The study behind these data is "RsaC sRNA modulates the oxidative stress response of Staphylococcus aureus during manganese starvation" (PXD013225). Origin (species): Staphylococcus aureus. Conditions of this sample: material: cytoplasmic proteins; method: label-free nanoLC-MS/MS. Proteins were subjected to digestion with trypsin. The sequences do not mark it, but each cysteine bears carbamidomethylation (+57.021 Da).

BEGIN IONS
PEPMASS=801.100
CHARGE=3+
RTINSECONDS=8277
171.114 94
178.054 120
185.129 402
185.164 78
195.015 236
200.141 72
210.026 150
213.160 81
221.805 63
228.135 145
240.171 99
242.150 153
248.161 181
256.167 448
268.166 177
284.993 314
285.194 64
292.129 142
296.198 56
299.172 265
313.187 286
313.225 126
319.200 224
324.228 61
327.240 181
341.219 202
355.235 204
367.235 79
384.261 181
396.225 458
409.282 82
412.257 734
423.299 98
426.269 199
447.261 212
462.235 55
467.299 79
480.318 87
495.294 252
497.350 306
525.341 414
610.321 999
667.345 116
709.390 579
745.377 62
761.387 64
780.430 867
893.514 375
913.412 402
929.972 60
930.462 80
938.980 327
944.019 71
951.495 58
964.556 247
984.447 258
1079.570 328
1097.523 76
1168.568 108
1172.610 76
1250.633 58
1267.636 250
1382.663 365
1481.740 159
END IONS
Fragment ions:
171.114 internal AV
185.129 b(2)
200.141 internal QV-CO
228.135 internal QV
242.150 internal IQ
248.161 y(2)
256.167 b(3)
268.166 internal GIP
292.129 internal YQ
299.172 internal GIQ
319.200 y(3)
327.240 a(4)
341.219 internal IQV
355.235 b(4)
367.235 internal VGIP
384.261 a(5)
396.225 internal PGIQ
412.257 b(5)
447.261 y(4)
462.235 internal AVYQ
495.294 internal PGIQV
497.350 a(6)
525.341 b(6)
610.321 y(5)
709.390 y(6)
780.430 y(7)
893.514 y(8)
929.972 y(18)-H2O^2+
930.462 y(18)-NH3^2+
938.980 y(18)^2+
964.556 y(9)
1079.570 y(10)
1267.636 y(12)
1382.663 y(13)
1481.740 y(14)
Putative IDs:
#1 AIAVGIPGIQVDGMDALAVYQATK [99%]
Modifications: none
Calculated mass: 2400.2723 Da
Source protein: Pyruvate dehydrogenase E1 component subunit alpha (pdhA, P60089)
Residues the ladder does not order: A1-I2, P7-Q10, G13-M14, T23-K24